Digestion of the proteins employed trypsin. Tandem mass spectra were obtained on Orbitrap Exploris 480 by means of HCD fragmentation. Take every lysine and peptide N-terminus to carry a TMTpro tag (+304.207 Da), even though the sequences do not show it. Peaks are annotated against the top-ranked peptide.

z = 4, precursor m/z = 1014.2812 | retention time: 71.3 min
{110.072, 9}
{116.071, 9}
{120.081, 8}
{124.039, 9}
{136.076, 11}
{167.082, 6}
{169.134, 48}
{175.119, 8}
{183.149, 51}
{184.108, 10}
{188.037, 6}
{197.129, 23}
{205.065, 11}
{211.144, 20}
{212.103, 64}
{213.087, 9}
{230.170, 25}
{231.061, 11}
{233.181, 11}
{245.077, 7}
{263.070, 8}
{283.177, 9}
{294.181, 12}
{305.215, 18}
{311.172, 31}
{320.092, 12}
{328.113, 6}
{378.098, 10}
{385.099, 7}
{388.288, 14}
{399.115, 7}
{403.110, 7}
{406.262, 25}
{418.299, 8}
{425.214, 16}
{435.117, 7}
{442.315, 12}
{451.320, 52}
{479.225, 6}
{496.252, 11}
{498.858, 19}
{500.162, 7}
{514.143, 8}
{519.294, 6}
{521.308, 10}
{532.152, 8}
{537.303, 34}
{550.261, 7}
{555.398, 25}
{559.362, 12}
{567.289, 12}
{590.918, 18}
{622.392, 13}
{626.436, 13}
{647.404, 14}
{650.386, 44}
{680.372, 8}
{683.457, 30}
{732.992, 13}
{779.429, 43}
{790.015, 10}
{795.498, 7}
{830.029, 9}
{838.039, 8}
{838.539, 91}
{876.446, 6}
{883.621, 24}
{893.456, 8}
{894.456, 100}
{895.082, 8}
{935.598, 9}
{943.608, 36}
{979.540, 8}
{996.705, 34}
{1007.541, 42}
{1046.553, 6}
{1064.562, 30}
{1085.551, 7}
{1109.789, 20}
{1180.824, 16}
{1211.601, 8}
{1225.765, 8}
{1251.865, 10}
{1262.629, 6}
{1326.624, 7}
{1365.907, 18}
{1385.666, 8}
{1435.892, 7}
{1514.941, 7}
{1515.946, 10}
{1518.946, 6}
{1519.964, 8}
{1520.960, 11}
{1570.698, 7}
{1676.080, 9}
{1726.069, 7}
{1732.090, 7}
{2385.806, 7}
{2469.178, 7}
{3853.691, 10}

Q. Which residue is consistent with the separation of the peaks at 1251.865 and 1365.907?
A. That is a gap of 114.042, so it matches asparagine (N) (residue mass 114.043).

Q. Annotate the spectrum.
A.
451.320: y1
883.621: y2
442.315: y2++
996.705: y3
498.858: y3++
1109.789: y4
555.398: y4++
1180.824: y5
590.918: y5++
1251.865: y6
626.436: y6++
1365.907: y7
683.457: y7++
732.992: y8++
790.015: y9++
1676.080: y10
838.539: y10++
559.362: y10+++
895.082: y11++
943.608: y12++
406.262: b1
537.303: b2
650.386: b3
779.429: b4
894.456: b5
1007.541: b6
1064.562: b7
1211.601: b8
1326.624: b9
1570.698: b11
830.029: y10-NH3++
519.294: b2-H2O
876.446: b5-H2O
1046.553: b7-H2O
1262.629: b9-CH4SO
622.392: a3
979.540: a6
169.134: PV-CO internal
183.149: PL-CO internal
184.108: PN-CO internal
197.129: PV internal
205.065: GM[Oxidation] internal
211.144: PL internal
212.103: PN internal
213.087: DP internal
231.061: DD internal
245.077: ED internal
263.070: M[Oxidation]D internal
294.181: PVP internal
311.172: PNV internal
320.092: GM[Oxidation]D internal
328.113: DDP internal
378.098: M[Oxidation]DD internal
403.110: GDDD internal
425.214: PNVN internal
435.117: GM[Oxidation]DD internal
496.252: PNVNA internal
521.308: PLPNV internal
567.289: PNVNAA internal
305.215: cleaved tag

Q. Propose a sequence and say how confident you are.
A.
1. TMLEDLGM[Oxidation]DDEGDDDPVPLPNVNAAILKK 99%